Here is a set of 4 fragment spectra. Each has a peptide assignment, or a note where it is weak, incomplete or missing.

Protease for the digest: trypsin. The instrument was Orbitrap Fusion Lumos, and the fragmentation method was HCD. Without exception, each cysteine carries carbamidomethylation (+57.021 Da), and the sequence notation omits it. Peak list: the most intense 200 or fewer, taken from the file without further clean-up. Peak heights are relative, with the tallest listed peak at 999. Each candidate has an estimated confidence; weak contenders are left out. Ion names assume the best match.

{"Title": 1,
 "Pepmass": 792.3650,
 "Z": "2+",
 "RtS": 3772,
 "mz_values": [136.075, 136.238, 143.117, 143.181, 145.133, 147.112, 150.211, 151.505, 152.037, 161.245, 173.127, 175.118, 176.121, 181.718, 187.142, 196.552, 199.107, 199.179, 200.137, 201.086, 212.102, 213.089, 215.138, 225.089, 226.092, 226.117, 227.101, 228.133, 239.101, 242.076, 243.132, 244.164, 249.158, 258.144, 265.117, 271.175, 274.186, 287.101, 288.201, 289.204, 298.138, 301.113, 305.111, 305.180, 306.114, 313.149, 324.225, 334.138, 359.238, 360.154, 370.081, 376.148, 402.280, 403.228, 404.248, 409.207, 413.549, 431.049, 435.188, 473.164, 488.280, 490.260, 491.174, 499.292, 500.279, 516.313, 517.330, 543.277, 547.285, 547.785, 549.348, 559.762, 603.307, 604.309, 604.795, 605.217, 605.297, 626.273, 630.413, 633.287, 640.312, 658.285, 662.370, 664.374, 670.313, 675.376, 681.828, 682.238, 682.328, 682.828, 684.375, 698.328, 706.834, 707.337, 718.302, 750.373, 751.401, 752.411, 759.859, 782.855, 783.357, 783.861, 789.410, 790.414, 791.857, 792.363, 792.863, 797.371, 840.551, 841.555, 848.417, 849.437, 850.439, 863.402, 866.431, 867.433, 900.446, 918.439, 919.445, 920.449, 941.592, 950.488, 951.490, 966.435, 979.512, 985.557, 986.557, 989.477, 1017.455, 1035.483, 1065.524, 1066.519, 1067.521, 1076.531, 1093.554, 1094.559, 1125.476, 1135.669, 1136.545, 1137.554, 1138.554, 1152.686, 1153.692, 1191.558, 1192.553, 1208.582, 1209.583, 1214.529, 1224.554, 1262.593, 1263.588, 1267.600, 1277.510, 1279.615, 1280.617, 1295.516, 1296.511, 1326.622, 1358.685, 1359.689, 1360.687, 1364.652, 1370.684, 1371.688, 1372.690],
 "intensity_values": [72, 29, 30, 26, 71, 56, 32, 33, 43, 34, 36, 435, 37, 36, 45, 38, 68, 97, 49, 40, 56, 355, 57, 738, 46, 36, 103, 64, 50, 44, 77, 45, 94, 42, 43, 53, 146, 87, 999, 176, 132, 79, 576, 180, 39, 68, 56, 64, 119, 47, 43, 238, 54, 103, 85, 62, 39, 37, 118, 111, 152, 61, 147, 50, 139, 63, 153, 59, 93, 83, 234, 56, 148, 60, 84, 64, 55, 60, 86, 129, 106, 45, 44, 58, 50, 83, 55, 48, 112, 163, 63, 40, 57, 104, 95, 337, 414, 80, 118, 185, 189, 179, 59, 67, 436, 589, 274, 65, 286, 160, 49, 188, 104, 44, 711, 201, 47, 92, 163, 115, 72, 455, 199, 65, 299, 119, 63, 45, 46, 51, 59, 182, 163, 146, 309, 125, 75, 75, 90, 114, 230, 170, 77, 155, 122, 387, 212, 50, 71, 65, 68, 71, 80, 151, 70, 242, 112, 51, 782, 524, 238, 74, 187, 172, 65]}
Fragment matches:
| m/z | ion |
|---|---|
| 866.43 | y7 |
| 792.36 | parent++ |
| 305.11 | b2 |
| 175.12 | y1 |
| 751.40 | y6 |
| 1208.58 | y10 |
| 1093.55 | y9 |
| 979.51 | y8 |
| 792.86 | parent++ isotope |
| 376.15 | b3 |
| 549.35 | y4 |
| 1209.58 | y10 isotope |
| 867.43 | y7 isotope |
| 1191.56 | y10-NH3 |
| 1279.62 | y11 |
| 491.17 | b4 |
| 274.19 | y2 |
| 1076.53 | y9-NH3 |
| 1094.56 | y9 isotope |
| 1192.55 | y10-NH3 isotope |
| 473.16 | b4-H2O |
| 640.31 | y11++ |
| 718.30 | b6 |
| 547.29 | y9++ |
| 287.10 | b2-H2O |
| 604.80 | y10++ |
| 547.79 | y9++ isotope |
| 752.41 | y6 isotope |
| 301.11 | internal ADN |
| 1280.62 | y11 isotope |
| 1263.59 | y11-NH3 isotope |
| 1262.59 | y11-NH3 |
| 334.14 | internal FAD |
| 605.22 | b5 |
| 490.26 | y8++ |
| 664.37 | y5 |
| 605.30 | y10++ isotope |
| 402.28 | y3 |
| 848.42 | y7-H2O |
| 306.11 | b2 isotope |
| 176.12 | y1 isotope |
Possible peptides:
* (+27.99)-EFADNLDSDFKVR [0.85]
Mods: formylation on the N-terminus; Explained intensity: 33%; Cleavages seen: 11 of 12; Residues whose order the peaks leave open: E1-F2

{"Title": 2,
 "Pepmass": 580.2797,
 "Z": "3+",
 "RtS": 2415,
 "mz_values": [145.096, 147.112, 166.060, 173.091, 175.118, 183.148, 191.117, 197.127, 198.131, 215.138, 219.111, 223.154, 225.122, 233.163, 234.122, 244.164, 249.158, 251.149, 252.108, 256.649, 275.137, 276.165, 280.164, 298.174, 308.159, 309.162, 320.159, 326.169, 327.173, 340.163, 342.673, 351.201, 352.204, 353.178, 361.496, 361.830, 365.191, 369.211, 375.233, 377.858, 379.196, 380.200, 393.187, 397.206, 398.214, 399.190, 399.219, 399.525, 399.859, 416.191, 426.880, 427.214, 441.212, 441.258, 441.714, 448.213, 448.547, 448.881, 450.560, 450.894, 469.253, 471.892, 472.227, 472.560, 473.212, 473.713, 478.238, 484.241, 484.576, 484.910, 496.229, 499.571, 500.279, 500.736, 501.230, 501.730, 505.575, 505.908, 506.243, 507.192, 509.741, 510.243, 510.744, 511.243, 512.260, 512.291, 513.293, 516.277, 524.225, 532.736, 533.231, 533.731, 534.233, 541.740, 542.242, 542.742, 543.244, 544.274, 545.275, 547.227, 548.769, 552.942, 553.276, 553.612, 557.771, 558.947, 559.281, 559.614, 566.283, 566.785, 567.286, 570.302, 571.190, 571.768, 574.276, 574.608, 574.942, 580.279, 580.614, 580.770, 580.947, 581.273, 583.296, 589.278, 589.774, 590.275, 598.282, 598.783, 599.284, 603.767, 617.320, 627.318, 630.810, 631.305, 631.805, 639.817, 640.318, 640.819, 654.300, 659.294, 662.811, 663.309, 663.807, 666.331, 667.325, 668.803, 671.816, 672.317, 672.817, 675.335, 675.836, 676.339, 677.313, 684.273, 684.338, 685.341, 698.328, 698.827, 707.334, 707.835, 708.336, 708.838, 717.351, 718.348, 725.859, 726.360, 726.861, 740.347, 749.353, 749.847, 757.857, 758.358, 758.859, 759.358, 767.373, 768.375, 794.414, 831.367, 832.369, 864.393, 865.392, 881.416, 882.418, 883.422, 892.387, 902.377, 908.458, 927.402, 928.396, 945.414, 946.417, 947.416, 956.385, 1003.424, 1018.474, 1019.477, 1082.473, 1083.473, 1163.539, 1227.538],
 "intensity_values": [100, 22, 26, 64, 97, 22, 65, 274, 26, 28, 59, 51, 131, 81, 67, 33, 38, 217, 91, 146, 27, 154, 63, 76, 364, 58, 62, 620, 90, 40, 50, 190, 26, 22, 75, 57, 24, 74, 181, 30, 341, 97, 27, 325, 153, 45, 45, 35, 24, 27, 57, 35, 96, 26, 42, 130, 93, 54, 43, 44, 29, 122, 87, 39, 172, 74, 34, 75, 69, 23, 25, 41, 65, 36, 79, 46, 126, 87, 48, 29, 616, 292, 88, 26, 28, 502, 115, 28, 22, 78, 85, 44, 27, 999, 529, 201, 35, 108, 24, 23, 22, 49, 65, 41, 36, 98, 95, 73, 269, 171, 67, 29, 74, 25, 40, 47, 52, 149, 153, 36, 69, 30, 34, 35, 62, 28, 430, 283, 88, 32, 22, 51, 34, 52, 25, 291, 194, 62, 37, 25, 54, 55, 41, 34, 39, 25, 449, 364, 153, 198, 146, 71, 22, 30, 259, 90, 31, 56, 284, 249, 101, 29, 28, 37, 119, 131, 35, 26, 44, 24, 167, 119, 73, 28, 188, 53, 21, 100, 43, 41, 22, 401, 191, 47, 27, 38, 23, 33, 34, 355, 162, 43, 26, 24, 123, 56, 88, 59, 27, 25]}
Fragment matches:
| m/z | ion |
|---|---|
| 541.74 | y9++ |
| 326.17 | b3 |
| 509.74 | y9-CH4SO++ |
| 542.24 | y9++ isotope |
| 512.29 | y4 |
| 671.82 | y11++ |
| 598.28 | y10++ |
| 881.42 | y8-CH4SO |
| 672.32 | y11++ isotope |
| 308.16 | b3-H2O |
| 945.41 | y8 |
| 379.20 | b4-H2O |
| 397.21 | b4 |
| 510.24 | y9-CH4SO++ isotope |
| 639.82 | y11-CH4SO++ |
| 707.33 | y12++ |
| 598.78 | y10++ isotope |
| 197.13 | a2 |
| 566.28 | y10-CH4SO++ |
| 684.34 | y6 |
| 707.84 | y12++ isotope |
| 251.15 | internal LH |
| 542.74 | y9++ 2nd isotope |
| 675.34 | y12-CH4SO++ |
| 640.32 | y11-CH4SO++ isotope |
| 882.42 | y8-CH4SO isotope |
| 767.37 | y7-CH4SO |
| 375.23 | y3 |
| 473.21 | y8++ |
| 566.79 | y10-CH4SO++ isotope |
| 757.86 | y13++ |
| 946.42 | y8 isotope |
| 276.17 | y2 |
| 672.82 | y11++ 2nd isotope |
| 580.61 | parent+++ isotope |
| 398.21 | internal FLH |
| 580.28 | parent+++ |
| 256.65 | y4++ |
| 675.84 | y12-CH4SO++ isotope |
| 225.12 | b2 |
| 726.36 | y13-CH4SO++ isotope |
| 505.58 | y13+++ |
| 1018.47 | y9-CH4SO |
| 471.89 | y12+++ |
| 725.86 | y13-CH4SO++ |
| 758.36 | y13++ isotope |
| 513.29 | y4 isotope |
| 544.27 | b5 |
| 708.34 | y12++ 2nd isotope |
| 831.37 | y7 |
| 145.10 | internal TA-CO |
| 558.95 | parent-CH4SO+++ |
| 380.20 | b4-H2O isotope |
| 175.12 | y1 |
| 441.21 | y8-CH4SO++ |
| 559.28 | parent-CH4SO+++ isotope |
| 252.11 | internal HN |
| 327.17 | b3 isotope |
| 685.34 | y6 isotope |
| 510.74 | y9-CH4SO++ 2nd isotope |
| 599.28 | y10++ 2nd isotope |
| 1082.47 | y9 |
| 472.23 | y12+++ isotope |
| 505.91 | y13+++ isotope |
| 533.23 | y9-NH3++ |
| 532.74 | y9-H2O++ |
| 298.17 | a3 |
| 369.21 | a4 |
| 473.71 | y8++ isotope |
| 559.61 | parent-CH4SO+++ 2nd isotope |
| 758.86 | y13++ 2nd isotope |
| 676.34 | y12-CH4SO++ 2nd isotope |
| 580.95 | parent+++ 2nd isotope |
| 567.29 | y10-CH4SO++ 2nd isotope |
| 191.12 | internal AF-CO |
| 173.09 | internal TA |
| 589.77 | y10-NH3++ |
| 640.82 | y11-CH4SO++ 2nd isotope |
| 320.16 | internal TAF |
| 1083.47 | y9 isotope |
| 219.11 | internal AF |
| 309.16 | b3-H2O isotope |
| 1019.48 | y9-CH4SO isotope |
| 698.83 | y12-NH3++ |
| 663.31 | y11-NH3++ |
| 662.81 | y11-H2O++ |
| 768.38 | y7-CH4SO isotope |
| 574.94 | parent-NH3+++ isotope |
| 223.15 | internal LH-CO |
| 627.32 | y5 |
| 342.67 | y6++ |
| 506.24 | y13+++ 2nd isotope |
| 574.61 | parent-NH3+++ |
| 883.42 | y8-CH4SO 2nd isotope |
| 399.22 | internal FLH isotope |
| 533.73 | y9-NH3++ isotope |
| 947.42 | y8 2nd isotope |
| 832.37 | y7 isotope |
| 441.71 | y8-CH4SO++ isotope |
| 663.81 | y11-NH3++ isotope |
| 574.28 | parent-H2O+++ |
| 472.56 | y12+++ 2nd isotope |
| 543.24 | y9++ 3rd isotope |
| 726.86 | y13-CH4SO++ 2nd isotope |
| 589.28 | y10-H2O++ |
| 666.33 | y6-H2O |
| 928.40 | y8-NH3 |
| 927.40 | y8-H2O |
| 698.33 | y12-H2O++ |
| 708.84 | y12++ 3rd isotope |
| 469.25 | internal AFLH |
| 590.28 | y10-NH3++ isotope |
| 759.36 | y13++ 3rd isotope |
| 516.28 | a5 |
| 215.14 | internal LT |
| 512.26 | internal FLHN |
| 534.23 | y9-NH3++ 2nd isotope |
| 1163.54 | b11-CH4SO |
| 416.19 | y7++ |
| 198.13 | a2 isotope |
| 511.24 | y9-CH4SO++ 3rd isotope |
| 1227.54 | b11 |
| 365.19 | internal LHN |
| 545.28 | b5 isotope |
| 908.46 | b8 |
| 794.41 | b7 |
Possible peptides:
* (-18.01)-ELTAFLHNM(+15.99)GDHVTR [0.75]

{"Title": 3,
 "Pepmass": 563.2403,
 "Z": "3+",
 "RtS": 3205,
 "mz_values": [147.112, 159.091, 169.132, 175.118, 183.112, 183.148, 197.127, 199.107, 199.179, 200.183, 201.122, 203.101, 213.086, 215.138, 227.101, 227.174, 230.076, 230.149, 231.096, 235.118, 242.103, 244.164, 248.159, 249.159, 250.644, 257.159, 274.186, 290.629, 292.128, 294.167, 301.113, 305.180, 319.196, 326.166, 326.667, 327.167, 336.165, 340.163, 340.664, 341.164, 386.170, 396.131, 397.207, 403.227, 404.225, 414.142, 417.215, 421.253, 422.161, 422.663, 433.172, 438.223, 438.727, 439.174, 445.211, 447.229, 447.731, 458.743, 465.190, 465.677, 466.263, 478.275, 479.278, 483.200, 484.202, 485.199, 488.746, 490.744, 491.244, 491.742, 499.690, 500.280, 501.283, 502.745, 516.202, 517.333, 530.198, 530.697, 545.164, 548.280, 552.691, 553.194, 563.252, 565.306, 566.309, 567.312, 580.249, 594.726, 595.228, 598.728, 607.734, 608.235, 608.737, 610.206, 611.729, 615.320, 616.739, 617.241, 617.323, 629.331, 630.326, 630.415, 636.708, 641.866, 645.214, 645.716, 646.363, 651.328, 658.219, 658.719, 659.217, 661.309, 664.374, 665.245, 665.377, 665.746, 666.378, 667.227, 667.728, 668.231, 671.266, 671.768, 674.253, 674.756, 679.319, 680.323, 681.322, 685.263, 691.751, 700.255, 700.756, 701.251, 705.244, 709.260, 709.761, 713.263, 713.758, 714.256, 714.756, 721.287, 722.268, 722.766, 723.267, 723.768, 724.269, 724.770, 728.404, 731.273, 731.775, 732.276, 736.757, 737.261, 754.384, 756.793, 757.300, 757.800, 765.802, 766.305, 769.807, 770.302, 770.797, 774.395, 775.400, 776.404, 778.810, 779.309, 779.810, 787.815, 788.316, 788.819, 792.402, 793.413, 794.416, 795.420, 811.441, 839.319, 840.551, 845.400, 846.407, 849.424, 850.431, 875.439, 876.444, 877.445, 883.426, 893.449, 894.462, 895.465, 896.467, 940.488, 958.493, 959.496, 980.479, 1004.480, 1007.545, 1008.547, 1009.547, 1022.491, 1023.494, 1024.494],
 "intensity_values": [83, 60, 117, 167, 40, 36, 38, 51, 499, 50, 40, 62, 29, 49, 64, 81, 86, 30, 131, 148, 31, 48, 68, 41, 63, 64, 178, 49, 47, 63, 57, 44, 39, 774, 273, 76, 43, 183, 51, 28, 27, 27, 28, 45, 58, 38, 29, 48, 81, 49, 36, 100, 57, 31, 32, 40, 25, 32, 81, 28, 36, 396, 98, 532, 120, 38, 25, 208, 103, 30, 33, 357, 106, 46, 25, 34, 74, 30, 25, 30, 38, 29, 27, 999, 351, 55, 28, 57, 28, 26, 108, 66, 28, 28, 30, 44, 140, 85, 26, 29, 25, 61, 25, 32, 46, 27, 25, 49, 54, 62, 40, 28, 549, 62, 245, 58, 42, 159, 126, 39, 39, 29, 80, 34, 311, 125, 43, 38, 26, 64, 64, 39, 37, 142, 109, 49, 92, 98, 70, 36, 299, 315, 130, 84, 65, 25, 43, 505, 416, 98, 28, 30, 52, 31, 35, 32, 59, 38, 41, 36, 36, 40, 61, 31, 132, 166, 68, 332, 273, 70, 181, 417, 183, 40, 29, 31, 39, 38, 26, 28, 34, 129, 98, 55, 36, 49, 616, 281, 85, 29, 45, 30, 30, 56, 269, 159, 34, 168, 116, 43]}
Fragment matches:
| m/z | ion |
|---|---|
| 731.27 | y12++ |
| 199.18 | a2 |
| 731.78 | y12++ isotope |
| 787.82 | y13++ |
| 722.77 | y12-NH3++ |
| 722.27 | y12-H2O++ |
| 788.32 | y13++ isotope |
| 779.31 | y13-NH3++ |
| 616.74 | y10++ |
| 778.81 | y13-H2O++ |
| 723.27 | y12-NH3++ isotope |
| 607.73 | y10-H2O++ |
| 732.28 | y12++ 2nd isotope |
| 617.24 | y10++ isotope |
| 723.77 | y12-NH3++ 2nd isotope |
| 147.11 | y1 |
| 227.17 | b2 |
| 674.25 | y11++ |
| 788.82 | y13++ 2nd isotope |
| 248.16 | y2 |
| 779.81 | y13-NH3++ isotope |
| 608.24 | y10-H2O++ isotope |
| 724.27 | y12-NH3++ 3rd isotope |
| 665.25 | y11-H2O++ |
| 665.75 | y11-H2O++ isotope |
| 301.11 | internal NDA |
| 200.18 | a2 isotope |
| 319.20 | y3 |
| 845.40 | y7 |
| 466.26 | y4 |
| 674.76 | y11++ isotope |
| 499.69 | y8++ |
| 230.15 | y2-H2O |
| 629.33 | y5 |
| 608.74 | y10-H2O++ 2nd isotope |
| 846.41 | y7 isotope |
Possible peptides:
* LINDAYDSEYFATK + a calcium ion in place of two protons (+37.947 Da) (site open) [0.90]

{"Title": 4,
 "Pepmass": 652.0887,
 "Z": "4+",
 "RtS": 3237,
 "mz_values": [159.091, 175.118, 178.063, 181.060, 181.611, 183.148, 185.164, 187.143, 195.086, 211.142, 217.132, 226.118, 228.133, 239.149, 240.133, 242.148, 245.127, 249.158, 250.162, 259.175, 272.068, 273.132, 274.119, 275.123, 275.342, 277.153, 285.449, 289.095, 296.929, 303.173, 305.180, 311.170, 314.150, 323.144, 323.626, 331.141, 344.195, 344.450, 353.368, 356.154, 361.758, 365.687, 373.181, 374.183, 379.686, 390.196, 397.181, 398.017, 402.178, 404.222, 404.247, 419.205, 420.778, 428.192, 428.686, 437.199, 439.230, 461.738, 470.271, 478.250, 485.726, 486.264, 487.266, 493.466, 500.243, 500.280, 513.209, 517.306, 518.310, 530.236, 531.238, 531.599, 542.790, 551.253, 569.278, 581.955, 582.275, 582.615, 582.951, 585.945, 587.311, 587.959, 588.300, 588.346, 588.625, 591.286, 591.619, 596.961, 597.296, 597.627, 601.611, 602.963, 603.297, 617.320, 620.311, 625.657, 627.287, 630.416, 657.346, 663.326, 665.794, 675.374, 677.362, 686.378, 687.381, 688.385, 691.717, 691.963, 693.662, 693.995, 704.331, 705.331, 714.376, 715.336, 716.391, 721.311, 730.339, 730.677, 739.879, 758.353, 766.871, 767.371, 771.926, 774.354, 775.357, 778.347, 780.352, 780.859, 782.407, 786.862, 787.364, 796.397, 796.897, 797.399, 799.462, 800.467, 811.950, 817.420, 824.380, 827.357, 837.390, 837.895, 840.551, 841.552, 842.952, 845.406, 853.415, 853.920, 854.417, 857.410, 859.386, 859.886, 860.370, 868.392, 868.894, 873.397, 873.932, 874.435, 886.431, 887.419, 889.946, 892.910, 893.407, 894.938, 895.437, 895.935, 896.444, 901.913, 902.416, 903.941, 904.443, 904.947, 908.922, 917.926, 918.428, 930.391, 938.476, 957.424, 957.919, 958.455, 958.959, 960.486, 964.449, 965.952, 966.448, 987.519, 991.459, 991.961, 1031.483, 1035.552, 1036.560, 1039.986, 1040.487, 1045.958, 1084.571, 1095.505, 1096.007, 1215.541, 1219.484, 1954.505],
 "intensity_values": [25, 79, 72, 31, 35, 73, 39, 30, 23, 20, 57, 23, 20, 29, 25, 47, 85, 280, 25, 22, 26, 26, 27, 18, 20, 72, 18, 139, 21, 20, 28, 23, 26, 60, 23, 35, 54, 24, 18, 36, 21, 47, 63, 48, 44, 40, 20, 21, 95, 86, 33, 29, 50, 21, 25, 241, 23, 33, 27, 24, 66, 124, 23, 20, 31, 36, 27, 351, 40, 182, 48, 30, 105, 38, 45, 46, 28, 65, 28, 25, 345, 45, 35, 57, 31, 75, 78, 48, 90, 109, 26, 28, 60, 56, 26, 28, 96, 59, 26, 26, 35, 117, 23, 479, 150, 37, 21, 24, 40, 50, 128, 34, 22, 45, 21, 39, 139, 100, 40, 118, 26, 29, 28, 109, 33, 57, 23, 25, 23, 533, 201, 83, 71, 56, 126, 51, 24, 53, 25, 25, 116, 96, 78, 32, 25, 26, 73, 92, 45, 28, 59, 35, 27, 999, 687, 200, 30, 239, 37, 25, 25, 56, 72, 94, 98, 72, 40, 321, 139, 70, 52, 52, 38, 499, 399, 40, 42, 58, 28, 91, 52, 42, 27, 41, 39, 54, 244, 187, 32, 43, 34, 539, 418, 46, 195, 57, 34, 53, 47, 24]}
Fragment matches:
| m/z | ion |
|---|---|
| 686.38 | y6 |
| 587.31 | y5 |
| 687.38 | y6 isotope |
| 799.46 | y7 |
| 486.26 | y4 |
| 895.44 | b17-H2O++ isotope |
| 894.94 | b17-H2O++ |
| 853.92 | b16++ isotope |
| 597.30 | b6-H2O |
| 796.40 | b15++ |
| 175.12 | y1 |
| 853.42 | b16++ |
| 895.94 | b17-H2O++ 2nd isotope |
| 796.90 | b15++ isotope |
| 903.94 | b17++ |
| 373.18 | y3 |
| 603.30 | b17+++ isotope |
| 797.40 | b15++ 2nd isotope |
| 904.95 | b17++ 2nd isotope |
| 904.44 | b17++ isotope |
| 800.47 | y7 isotope |
| 854.42 | b16++ 2nd isotope |
| 569.28 | b16+++ |
| 1035.55 | b10 |
| 960.49 | b18++ |
| 896.44 | b17-H2O++ 3rd isotope |
| 688.39 | y6 2nd isotope |
| 356.15 | y3-NH3 |
| 1036.56 | b10 isotope |
| 461.74 | b9++ |
| 239.15 | b2-H2O |
| 602.96 | b17+++ |
| 240.13 | b2-NH3 |
| 487.27 | y4 isotope |
| 714.38 | b7 |
Possible peptides:
* KQVSDGVAHIHASFNNTIVTIT(-18.01)DR [0.20]
* KQVSDGVAHIHASFNNTIVTITD(-18.01)R [0.20]
The fragments leave the site open.